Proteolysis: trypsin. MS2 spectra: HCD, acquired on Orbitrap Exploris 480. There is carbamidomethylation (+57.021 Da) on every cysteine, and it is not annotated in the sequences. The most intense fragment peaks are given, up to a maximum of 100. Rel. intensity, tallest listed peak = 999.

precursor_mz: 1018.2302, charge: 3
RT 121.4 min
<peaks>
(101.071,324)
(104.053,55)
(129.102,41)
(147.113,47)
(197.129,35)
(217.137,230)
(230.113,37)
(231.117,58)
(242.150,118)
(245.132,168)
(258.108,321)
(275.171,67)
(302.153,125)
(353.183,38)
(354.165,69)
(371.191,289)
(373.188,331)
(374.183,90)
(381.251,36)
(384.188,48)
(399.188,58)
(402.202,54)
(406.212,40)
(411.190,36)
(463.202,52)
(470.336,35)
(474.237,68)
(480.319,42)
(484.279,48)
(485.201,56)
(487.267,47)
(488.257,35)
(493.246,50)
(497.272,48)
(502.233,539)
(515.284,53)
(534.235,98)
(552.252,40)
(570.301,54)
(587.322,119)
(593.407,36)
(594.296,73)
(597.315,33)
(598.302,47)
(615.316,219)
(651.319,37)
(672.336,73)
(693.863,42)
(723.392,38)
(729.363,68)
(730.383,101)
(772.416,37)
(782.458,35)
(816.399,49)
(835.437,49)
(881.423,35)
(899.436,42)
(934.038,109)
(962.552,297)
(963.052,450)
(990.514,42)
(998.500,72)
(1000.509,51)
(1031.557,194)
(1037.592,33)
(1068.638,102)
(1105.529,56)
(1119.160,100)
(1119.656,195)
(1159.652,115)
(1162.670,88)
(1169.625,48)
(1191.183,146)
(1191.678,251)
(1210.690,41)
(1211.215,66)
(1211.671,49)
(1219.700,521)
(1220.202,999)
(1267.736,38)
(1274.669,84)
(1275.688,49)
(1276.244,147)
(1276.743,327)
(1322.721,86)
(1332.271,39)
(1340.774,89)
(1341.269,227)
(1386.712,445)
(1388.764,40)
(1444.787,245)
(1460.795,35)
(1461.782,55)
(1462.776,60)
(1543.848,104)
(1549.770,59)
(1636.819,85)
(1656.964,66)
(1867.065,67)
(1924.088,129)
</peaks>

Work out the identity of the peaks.
y1 147.113 | y3 275.171 | y4 406.212 | y5 493.246 | y6 594.296 | y8 835.437 | y10 1031.557 | y11 1159.652 | y12 1274.669 | y14 1444.787 | y15 1543.848 | y15²⁺ 772.416 | y16 1656.964 | y18 1867.065 | y18²⁺ 934.038 | y19 1924.088 | y19²⁺ 962.552 | y21²⁺ 1068.638 | y22²⁺ 1119.160 | y23²⁺ 1162.670 | y24²⁺ 1191.183 | y25²⁺ 1219.700 | y26²⁺ 1276.244 | y27²⁺ 1340.774 | b2 245.132 | b3 373.188 | b4 502.233 | b5 615.316 | b6 672.336 | b7 729.363 | b8 816.399 | y1-H2O 129.102 | y25-H2O²⁺ 1210.690 | y26-NH3²⁺ 1267.736 | b4-NH3 485.201 | b5-H2O 597.315 | b5-NH3 598.302 | b9-H2O 899.436 | b10-H2O 998.500 | a2 217.137 | a4 474.237 | a5 587.322 | internal PV 197.129 | internal QE-CO 230.113 | internal LQ 242.150 | internal QE 258.108 | internal LQE-H2O 353.183 | internal LQE 371.191 | internal IGPI 381.251 | internal PILVG 480.319 | internal LQEL 484.279 | internal PILVGL 593.407 | imm. Q 101.071 | imm. M 104.053 | y19²⁺ M+1 963.052 | y22²⁺ M+1 1119.656 | y24²⁺ M+1 1191.678 | y25²⁺ M+1 1220.202 | y26²⁺ M+1 1276.743 | y27²⁺ M+1 1341.269

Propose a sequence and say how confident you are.
MLQELGGSTVIGPILVGLDKPVQITSMGAK
Probability: 99%
Probable co-eluting peptide: VMAVSYPALDLM[Oxidation]PFRPVD, 2+, precursor 1019.01. Ions: b2 231.117 | b3 302.153 | b5 488.257 | b6 651.319 | y8 990.514 | y12 1386.712 | y13 1549.770